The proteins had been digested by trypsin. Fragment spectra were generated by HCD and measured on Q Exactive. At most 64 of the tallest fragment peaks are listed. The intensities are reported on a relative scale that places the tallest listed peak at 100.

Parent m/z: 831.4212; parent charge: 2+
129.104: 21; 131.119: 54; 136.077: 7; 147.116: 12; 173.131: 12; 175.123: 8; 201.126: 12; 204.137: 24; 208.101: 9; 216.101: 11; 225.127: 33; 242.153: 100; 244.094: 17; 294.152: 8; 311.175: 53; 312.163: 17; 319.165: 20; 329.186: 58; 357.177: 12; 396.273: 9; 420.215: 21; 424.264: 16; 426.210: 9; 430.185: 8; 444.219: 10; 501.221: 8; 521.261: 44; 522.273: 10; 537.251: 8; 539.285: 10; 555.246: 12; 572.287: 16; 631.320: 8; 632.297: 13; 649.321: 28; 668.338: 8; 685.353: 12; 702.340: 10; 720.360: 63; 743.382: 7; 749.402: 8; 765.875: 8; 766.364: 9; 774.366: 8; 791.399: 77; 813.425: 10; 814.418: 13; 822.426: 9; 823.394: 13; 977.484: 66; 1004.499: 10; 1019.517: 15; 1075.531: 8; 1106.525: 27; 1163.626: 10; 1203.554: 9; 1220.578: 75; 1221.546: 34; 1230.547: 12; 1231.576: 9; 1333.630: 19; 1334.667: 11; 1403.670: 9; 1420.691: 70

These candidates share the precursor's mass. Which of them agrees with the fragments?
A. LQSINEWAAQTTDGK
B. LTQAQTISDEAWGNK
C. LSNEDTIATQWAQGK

A - LQSINEWAAQTTDGK. In terms of matched b and y ions, the counts are 15 for A, 1 for B and 3 for C.

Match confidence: confident
Explained peaks: y1-H2O 129.104, y1 147.116, internal SI-CO 173.131, internal SI 201.126, y2 204.137, internal QS 216.101, b2-NH3 225.127, b2 242.153, internal NE 244.094, b3-H2O 311.175, b3-NH3 312.163, y3 319.165, b3 329.186, y4 420.215, b4-H2O 424.264, y5 521.261, b5-NH3 539.285, y6-H2O 631.320, y6-NH3 632.297, y6 649.321, b6-NH3 668.338, b6 685.353, y7-H2O 702.340, y7 720.360, y14-H2O²⁺ 765.875, y14-NH3²⁺ 766.364, y8-NH3 774.366, y8 791.399, parent-H2O²⁺ 822.426, y9 977.484, y10 1106.525, y11-NH3 1203.554, y11 1220.578, y13-NH3 1403.670, y13 1420.691